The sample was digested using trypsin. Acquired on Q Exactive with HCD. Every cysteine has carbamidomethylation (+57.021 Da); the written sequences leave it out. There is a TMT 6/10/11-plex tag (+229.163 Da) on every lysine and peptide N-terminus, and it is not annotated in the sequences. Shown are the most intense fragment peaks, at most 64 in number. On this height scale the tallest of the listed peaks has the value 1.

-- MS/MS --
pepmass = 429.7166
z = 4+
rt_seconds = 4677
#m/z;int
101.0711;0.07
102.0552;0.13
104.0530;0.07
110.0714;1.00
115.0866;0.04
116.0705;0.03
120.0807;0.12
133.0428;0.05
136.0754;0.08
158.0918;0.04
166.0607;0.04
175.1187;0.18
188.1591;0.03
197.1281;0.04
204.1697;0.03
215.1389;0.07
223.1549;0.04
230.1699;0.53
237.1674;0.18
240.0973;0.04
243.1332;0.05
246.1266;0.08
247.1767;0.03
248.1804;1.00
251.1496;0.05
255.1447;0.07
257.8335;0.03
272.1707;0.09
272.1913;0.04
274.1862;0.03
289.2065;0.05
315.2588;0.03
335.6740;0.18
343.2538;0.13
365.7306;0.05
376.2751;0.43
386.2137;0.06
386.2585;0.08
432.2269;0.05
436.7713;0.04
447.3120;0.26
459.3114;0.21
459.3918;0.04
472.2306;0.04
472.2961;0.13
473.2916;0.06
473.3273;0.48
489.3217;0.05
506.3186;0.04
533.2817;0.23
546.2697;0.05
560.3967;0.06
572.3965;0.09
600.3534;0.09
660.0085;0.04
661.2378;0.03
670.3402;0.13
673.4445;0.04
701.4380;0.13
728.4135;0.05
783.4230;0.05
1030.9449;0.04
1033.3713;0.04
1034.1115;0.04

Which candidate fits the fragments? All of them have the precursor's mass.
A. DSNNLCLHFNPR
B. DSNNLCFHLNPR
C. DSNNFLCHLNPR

DSNNLCLHFNPR, candidate A.

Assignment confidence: secure
Ions assigned:
y1: 175.1187
y2: 272.1707
y3: 386.2137
y4: 533.2817
y5: 670.3402
y5 2+: 335.6740
y6: 783.4230
y7 2+: 472.2306
b2: 432.2269
b3: 546.2697
y1-NH3: 158.0918
y2-NH3: 255.1447
immonium H: 110.0714
immonium F: 120.0807
immonium C(cam): 133.0428
whole tag: 230.1699